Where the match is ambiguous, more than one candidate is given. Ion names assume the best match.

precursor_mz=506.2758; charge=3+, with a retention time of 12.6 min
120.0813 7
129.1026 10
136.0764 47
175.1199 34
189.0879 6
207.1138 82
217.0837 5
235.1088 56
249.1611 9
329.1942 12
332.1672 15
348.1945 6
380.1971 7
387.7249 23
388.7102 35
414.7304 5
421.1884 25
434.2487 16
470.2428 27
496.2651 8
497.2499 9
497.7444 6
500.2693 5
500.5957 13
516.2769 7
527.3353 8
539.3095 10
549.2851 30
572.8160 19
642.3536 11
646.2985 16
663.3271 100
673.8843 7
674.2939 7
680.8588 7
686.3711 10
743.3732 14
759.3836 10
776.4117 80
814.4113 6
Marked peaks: 175.1199 [y1 +R]; 329.1942 [y3 +PG]; 387.7249 [y7^2]; 516.2769 [y9^2 +QE]; 572.8160 [y10^2 +L]; 434.2487 [y11^3 +R]; 217.0837 [b2 +SE]; 743.3732 [b6]; 814.4113 [b7 +A]; 539.3095 [y5-NH3]; 686.3711 [y6-NH3]; 642.3536 [y11-NH3^2]; 189.0879 [a2]; 500.2693 [prec-H2O^3]; 500.5957 [prec-NH3^3]; 120.0813 [imm. F]
Proposed peptide: SERLQEAFARPGR
Confidence: 99%
Elemental formula: C64H105N23O20
Theoretical neutral mass: 1515.7906 Da
Error: +9.8 ppm
Intensity explained: 24%
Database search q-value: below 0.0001
Source protein: Tryptophan synthase alpha chain (trpA, A0A8S0WGP0)
Location: 2-14
Organism: Acididesulfobacillus acetoxydans
Precursor neutral mass: 1515.806 Da

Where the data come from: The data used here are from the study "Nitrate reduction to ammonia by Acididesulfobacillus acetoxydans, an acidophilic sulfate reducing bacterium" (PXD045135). This one is from Acididesulfobacillus acetoxydans. The sample: strain: DSM 29876; material: cells; medium: anoxic basal medium with glycerol and yeast extract; time: mid-exponential phase; treatment: sulfate as electron acceptor (20 mM sulfate). For digestion, trypsin was used. The measurements used Orbitrap Exploris 480 as the mass spectrometer and HCD for fragmentation.